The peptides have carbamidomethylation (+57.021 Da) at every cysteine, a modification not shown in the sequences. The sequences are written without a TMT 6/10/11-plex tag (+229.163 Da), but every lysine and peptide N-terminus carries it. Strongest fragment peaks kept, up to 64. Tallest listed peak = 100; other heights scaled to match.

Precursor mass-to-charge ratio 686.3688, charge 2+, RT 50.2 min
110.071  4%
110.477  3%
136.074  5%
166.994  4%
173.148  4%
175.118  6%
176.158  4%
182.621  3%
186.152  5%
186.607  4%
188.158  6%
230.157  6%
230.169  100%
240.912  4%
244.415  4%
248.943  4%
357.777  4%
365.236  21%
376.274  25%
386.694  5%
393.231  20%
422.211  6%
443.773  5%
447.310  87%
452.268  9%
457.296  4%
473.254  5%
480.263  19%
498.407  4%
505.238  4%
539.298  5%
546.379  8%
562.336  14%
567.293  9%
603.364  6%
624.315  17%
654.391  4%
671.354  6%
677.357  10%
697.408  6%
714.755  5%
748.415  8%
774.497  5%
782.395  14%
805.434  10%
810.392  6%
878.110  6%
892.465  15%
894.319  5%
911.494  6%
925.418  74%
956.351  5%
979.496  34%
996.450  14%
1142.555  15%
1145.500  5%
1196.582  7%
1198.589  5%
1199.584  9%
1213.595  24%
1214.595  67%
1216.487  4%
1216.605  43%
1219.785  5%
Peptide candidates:
1. YSSGWDAK [almost certain, 99%]
Mods: only the fixed ones
Chemical formula: C57[13C]8H96N12[15N]2O18
Calculated monoisotopic mass: 1370.7236 Da
Explained intensity: 60%
Backbone bonds with an ion: 7 of 7
Protein: Retinol dehydrogenase 16 (RDH16, A0ABI7Y505)
Residues: 355-362
Taxon: Felis catus
Fragment assignments:
110.071  4% unknown
110.477  3% unknown
136.074  5% immonium Y
166.994  4% unknown
173.148  4% unknown
175.118  6% unknown
176.158  4% unknown
182.621  3% unknown
186.152  5% unknown
186.607  4% unknown
188.158  6% unknown
230.157  6% unknown
230.169  100% whole tag
240.912  4% unknown
244.415  4% unknown
248.943  4% unknown
357.777  4% unknown
365.236  21% a1+
376.274  25% y1+
386.694  5% unknown
393.231  20% b1+
422.211  6% unknown
443.773  5% unknown
447.310  87% y2+
452.268  9% a2+
457.296  4% unknown
473.254  5% unknown
480.263  19% b2+
498.407  4% unknown
505.238  4% unknown
539.298  5% a3+
546.379  8% unknown
562.336  14% y3+
567.293  9% b3+
603.364  6% unknown
624.315  17% b4+
654.391  4% unknown
671.354  6% unknown
677.357  10% precursor-H2O++
697.408  6% unknown
714.755  5% unknown
748.415  8% y4+
774.497  5% unknown
782.395  14% a5+
805.434  10% y5+
810.392  6% b5+
878.110  6% unknown
892.465  15% y6+
894.319  5% unknown
911.494  6% unknown
925.418  74% b6+
956.351  5% unknown
979.496  34% y7+
996.450  14% b7+
1142.555  15% unknown
1145.500  5% unknown
1196.582  7% unknown
1198.589  5% unknown
1199.584  9% unknown
1213.595  24% unknown
1214.595  67% unknown
1216.487  4% unknown
1216.605  43% unknown
1219.785  5% unknown

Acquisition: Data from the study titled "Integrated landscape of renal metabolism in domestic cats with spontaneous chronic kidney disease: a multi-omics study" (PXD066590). The sample material stems from Felis catus. Conditions of this sample: material: kidney cortex. Proteolysis: trypsin. The instrument in this experiment was Orbitrap Fusion Lumos.